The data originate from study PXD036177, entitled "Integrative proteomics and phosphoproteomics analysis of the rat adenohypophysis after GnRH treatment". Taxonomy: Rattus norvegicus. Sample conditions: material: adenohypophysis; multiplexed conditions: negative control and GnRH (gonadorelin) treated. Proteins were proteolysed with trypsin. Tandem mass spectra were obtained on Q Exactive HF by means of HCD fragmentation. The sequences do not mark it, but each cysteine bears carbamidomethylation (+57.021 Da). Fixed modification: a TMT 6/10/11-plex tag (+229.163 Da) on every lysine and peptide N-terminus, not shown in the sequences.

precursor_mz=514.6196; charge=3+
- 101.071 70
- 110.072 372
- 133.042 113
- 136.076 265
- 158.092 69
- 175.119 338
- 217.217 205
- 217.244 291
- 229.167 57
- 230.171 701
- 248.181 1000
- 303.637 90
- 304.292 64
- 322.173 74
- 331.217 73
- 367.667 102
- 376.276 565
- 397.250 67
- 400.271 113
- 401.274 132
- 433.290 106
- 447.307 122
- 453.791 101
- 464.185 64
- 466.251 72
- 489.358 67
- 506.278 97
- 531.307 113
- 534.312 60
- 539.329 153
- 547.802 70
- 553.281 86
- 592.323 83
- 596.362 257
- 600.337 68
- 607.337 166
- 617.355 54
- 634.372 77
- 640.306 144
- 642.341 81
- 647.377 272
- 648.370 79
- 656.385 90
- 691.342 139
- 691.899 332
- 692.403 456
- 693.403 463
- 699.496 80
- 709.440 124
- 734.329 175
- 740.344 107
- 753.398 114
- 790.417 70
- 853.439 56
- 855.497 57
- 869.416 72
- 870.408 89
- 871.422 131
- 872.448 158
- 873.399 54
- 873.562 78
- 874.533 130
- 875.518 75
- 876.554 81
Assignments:
101.07 Q immonium
136.08 Y immonium
230.17 tag ion
376.28 y1
539.33 y2
596.36 y3
692.40 y4-NH3
709.44 y4
734.33 b4
Best hit: M(ox)DNQVLGYK
Match confidence: 90%
Mods: oxidation on M1 | Calculated mass: 1540.8325 Da | Bonds covered: 5 of 8 | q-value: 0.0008 | Order taken from the database: M1-Q4
Likely interfering peptide: VAMCVLSSPHGR, 3+, precursor 514.94. Ions: y1 175.12, b2 400.27, y4 466.25, y5 553.28, b4 691.34, y7 753.40